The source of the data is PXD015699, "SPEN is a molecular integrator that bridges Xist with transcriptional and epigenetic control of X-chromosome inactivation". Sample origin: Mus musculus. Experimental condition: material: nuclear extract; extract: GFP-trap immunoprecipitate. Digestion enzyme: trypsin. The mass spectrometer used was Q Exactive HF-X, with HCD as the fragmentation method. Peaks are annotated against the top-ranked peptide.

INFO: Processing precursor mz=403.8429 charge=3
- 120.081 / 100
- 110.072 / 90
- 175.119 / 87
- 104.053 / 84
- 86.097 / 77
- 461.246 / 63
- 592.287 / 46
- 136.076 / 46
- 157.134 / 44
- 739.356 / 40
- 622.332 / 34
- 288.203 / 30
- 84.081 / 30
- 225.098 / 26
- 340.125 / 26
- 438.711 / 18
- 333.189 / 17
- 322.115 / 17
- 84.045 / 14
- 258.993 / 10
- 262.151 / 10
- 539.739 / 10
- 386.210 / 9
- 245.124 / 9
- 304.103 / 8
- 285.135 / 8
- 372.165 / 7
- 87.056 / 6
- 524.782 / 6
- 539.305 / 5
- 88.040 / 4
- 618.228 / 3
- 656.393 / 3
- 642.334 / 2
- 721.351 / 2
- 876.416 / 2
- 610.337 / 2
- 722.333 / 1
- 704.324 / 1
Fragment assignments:
120.081: imm. F
110.072: imm. H
175.119: y1
104.053: imm. M
461.246: y5
592.287: y6
739.356: y7
225.098: internal-SH
340.125: internal-DSH
438.711: y8++
333.189: y3
322.115: internal-DSH-H2O
262.151: y2
539.739: y10++
386.210: y4-H2O
245.124: y2-NH3
285.135: internal-HF
372.165: internal-SHF
88.040: imm. D
618.228: b5
721.351: y7-H2O
876.416: y8
722.333: y7-NH3
Hits:
1. MDSHFMGAASR [99%]
Mods: none
Molecular formula: C49H76N16O16S2
Precursor error: +0.2 ppm
Protein match: Methylcytosine dioxygenase TET2 (Tet2, Q4JK59)
Organism: Mus musculus
Residues the ladder does not order: D2-S3, G7-A8